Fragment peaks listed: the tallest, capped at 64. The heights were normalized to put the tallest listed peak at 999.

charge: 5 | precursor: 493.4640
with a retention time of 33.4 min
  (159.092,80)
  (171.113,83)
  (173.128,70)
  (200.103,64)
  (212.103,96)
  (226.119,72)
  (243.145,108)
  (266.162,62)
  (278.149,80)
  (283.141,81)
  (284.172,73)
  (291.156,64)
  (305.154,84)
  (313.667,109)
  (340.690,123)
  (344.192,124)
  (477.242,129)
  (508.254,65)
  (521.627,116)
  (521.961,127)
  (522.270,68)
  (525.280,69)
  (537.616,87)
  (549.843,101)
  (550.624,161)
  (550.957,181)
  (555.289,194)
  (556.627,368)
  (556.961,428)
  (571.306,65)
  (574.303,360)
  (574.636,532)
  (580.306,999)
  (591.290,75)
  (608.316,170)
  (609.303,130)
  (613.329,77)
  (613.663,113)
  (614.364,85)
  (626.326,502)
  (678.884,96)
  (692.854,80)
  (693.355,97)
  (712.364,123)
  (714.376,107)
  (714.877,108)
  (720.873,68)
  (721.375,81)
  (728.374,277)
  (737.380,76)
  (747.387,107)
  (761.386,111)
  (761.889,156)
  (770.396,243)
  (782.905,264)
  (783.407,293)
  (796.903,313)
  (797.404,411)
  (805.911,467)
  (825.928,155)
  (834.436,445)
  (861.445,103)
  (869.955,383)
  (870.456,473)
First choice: NKTPNAVAGAVSRAWWRWQHK
Conf.: very strong
Mods: none
Calculated mass: 2462.2832 Da
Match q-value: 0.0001
Measured neutral mass: 2462.284 Da
Ions assigned:
y14+++: 580.306
b6: 626.326
y14++ 13C: 870.456
y13++: 834.436
y13+++ 13C: 556.961
y14++: 869.955
y13+++: 556.627
b5: 555.289
b6-H2O: 608.316
y11-NH3++: 761.889
y13-NH3++: 825.928
b6-NH3: 609.303
b3: 344.192
y10-NH3++: 712.364
y15+++ 13C: 613.663
b6++: 313.667
b2: 243.145
y14-NH3++: 861.445
int PN: 212.103
y12+++: 537.616
b6-NH3++: 305.154
int AV: 171.113
int PNA: 283.141
y10++ 13C: 721.375
b5++: 278.149
Imm-W: 159.092
y15+++: 613.329
y5-NH3: 737.380
y2: 284.172
b2-NH3: 226.119
y10++: 720.873
int AGA: 200.103
y2-H2O: 266.162

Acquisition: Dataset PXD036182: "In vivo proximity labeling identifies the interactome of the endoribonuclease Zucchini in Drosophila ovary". Species sampled: Drosophila melanogaster. Experimental condition: material: ovary; genotype: transgenic Zucchini-TurboID; treatment: bait: Zucchini-TurboID; extract: streptavidin-enriched biotinylated peptides. Peptides were produced with trypsin as the protease. Recorded with HCD fragmentation (instrument: Orbitrap Eclipse).